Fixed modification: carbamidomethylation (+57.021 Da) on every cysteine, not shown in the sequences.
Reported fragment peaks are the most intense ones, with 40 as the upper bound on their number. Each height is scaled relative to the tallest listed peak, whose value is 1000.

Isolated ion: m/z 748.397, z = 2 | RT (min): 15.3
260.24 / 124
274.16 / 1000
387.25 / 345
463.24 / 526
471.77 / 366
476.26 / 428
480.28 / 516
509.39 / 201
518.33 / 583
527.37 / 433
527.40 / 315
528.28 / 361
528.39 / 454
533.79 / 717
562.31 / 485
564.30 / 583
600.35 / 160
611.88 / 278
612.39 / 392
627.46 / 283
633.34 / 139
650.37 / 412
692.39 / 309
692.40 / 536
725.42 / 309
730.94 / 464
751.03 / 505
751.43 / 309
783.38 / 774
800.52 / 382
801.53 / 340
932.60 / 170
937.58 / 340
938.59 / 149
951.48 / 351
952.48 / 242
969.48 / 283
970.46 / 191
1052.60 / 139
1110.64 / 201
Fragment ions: y2 = 260.24; y5 = 527.37; y8 = 800.52; y9 = 937.58; y10 = 1052.60; y12(2+) = 611.88; b2 = 274.16; b3 = 387.25; b7 = 783.38; b9 = 969.48; b10(2+) = 533.79; y5-18 = 509.39; b9-18 = 951.48; y9+i = 938.59; b9-18+i = 952.48; b9+i = 970.46
Rank 1: LCLGDHSSVPVALK
How sure: confident
Calculated monoisotopic mass: 1494.7864 Da
Cleavages seen: 9 of 13
Taxon: Saccharomyces cerevisiae

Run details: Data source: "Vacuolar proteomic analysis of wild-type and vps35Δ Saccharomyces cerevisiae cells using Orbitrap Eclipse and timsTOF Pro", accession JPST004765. Taxon: Saccharomyces cerevisiae. Vacuoles isolated from stationary-phase yeast cells; label-free LC-MS/MS acquired on Orbitrap Eclipse and timsTOF Pro for cross-validation. Digestion: trypsin. Low-resolution MS/MS; allow 0.5 m/z on fragment masses.